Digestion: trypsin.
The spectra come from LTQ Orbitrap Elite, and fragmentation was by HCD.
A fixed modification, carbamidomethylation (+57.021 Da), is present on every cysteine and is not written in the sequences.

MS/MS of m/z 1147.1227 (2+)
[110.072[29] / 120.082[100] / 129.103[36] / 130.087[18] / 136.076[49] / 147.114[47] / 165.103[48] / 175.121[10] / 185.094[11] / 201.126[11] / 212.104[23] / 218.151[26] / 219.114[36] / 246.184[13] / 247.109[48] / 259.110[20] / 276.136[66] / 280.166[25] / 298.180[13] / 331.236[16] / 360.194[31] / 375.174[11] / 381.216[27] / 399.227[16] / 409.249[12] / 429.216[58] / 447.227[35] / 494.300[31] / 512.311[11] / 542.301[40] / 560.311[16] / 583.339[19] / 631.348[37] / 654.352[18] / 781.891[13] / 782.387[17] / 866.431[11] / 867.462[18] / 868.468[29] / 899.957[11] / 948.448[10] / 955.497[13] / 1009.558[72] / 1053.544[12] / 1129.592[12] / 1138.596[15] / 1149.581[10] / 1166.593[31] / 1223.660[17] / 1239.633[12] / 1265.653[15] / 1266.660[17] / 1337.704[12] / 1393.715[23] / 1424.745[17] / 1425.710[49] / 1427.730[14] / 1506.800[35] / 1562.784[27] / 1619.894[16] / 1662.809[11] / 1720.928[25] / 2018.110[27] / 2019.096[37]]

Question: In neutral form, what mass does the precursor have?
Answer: From (m/z − 1.00728) × 2 we get 2292.231 Da.

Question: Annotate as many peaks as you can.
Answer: 120.08 = imm. F; 129.10 = y1-H2O; 130.09 = y1-NH3; 136.08 = imm. Y; 147.11 = y1; 246.18 = y2; 259.11 = b2-NH3; 276.14 = b2; 280.17 = PSL-H2O internal; 298.18 = PSL internal; 399.23 = PSLT internal; 409.25 = y3; 512.31 = PSLTI internal; 654.35 = y6; 866.43 = y8; 1009.56 = y19^2+; 1138.60 = p-NH3^2+; 1166.59 = y11; 1265.65 = y12; 1266.66 = y12 13C; 1393.72 = y13; 1506.80 = y14; 1619.89 = y15; 1720.93 = y16; 2018.11 = y19

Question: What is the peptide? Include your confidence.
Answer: FQPSLTILQVGSRPDSSAYVK
Match confidence: 99%

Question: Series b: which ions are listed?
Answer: b2.

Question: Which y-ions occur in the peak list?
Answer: y1, y2, y3, y6, y8, y11, y12, y13, y14, y15, y16 and y19.

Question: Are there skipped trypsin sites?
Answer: Count: 0.